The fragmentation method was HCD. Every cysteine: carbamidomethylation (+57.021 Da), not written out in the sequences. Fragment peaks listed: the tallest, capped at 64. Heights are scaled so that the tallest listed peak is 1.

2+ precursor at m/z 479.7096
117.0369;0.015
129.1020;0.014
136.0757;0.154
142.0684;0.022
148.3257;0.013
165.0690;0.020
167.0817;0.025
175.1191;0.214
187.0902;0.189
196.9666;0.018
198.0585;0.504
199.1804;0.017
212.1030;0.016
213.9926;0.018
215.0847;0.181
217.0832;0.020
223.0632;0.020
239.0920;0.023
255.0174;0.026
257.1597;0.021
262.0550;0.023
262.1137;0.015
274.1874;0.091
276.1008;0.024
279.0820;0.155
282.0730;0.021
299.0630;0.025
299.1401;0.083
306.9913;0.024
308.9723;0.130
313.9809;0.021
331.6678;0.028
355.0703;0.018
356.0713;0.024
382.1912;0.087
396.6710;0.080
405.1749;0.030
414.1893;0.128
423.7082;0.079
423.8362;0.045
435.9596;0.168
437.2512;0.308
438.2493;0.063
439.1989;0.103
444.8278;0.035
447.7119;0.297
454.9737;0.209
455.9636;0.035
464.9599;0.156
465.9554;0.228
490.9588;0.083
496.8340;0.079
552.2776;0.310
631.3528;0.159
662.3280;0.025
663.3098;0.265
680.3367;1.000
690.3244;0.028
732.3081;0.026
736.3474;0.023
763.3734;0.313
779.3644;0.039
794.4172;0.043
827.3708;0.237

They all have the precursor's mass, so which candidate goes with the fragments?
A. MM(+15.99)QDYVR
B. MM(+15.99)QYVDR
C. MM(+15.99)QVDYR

A, that is, MM(+15.99)QDYVR.

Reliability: near certain
Identified fragments:
175.12 → y1+ +R
274.19 → y2+ +V
437.25 → y3+ +Y
552.28 → y4+ +D
680.34 → y5+ +Q
827.37 → y6+ +M(+15.99)
414.19 → y6++
279.08 → b2+ +MM(+15.99)
257.16 → y2-NH3+
662.33 → y5-H2O+
663.31 → y5-NH3+
331.67 → y5-H2O++
763.37 → y6-CH4SO+
382.19 → y6-CH4SO++
215.08 → b2-CH4SO+
447.71 → prec-CH4SO++
276.10 → int(M(+15.99)Q)
136.08 → imm Y